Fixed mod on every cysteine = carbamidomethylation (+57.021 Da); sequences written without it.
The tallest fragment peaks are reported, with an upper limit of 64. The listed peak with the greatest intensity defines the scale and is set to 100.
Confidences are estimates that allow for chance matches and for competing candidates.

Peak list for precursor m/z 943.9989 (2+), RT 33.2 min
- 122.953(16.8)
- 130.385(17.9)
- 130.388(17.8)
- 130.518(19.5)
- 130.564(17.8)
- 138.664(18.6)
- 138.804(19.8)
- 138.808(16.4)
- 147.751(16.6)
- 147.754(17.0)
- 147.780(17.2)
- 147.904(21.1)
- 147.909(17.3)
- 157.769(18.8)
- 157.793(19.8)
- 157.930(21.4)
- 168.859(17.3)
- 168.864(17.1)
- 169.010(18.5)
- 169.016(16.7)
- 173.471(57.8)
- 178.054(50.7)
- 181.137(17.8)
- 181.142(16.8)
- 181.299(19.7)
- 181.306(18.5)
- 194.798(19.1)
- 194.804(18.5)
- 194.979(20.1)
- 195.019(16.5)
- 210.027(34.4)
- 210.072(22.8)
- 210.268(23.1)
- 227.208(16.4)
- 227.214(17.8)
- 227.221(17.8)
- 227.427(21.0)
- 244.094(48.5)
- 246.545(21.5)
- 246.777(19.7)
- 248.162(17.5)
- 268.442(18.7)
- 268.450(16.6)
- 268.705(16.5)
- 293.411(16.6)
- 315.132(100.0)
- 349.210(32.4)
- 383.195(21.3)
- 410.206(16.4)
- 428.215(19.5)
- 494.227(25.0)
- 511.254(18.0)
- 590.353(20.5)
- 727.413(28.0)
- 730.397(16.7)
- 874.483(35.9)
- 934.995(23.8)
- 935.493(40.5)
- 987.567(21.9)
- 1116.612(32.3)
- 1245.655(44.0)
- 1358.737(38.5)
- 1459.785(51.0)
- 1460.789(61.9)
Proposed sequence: QDAITLEEIFHQITTK
How sure: 99%
Alternative assignments: none
Formula: C84H135N21O28; Matched intensity: 42%; Bonds covered: 12 of 15; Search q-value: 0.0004; Protein match: Putative ABC-type transport system (ATPase component) (KsCSTR_20420, Q1Q2T1); Organism: Kuenenia stuttgartiensis; Residues the ladder does not order: Q1-D2, Q12-I13, T15-K16
Explained peaks: y2 at 248.162, y3 at 349.210, y5 at 590.353, y6 at 727.413, y7 at 874.483, y8 at 987.567, y9 at 1116.612, y10 at 1245.655, y11 at 1358.737, y12 at 1459.785, y12^2 at 730.397, b2 at 244.094, b3 at 315.132, b4 at 428.215, b4-H2O at 410.206, b5-H2O at 511.254, precursor-H2O^2 at 934.995, precursor-NH3^2 at 935.493, y12 13C at 1460.789

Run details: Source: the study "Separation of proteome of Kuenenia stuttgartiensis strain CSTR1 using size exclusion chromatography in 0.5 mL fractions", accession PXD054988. In terms of species, the sample is from Candidatus Kuenenia stuttgartensis. The sample: run type: fraction series; strain: CSTR1; material: cell extract; extract: size exclusion fraction F4 (0.5 mL); fraction: F4. Proteins were subjected to digestion with trypsin. Acquired on Orbitrap Fusion with HCD.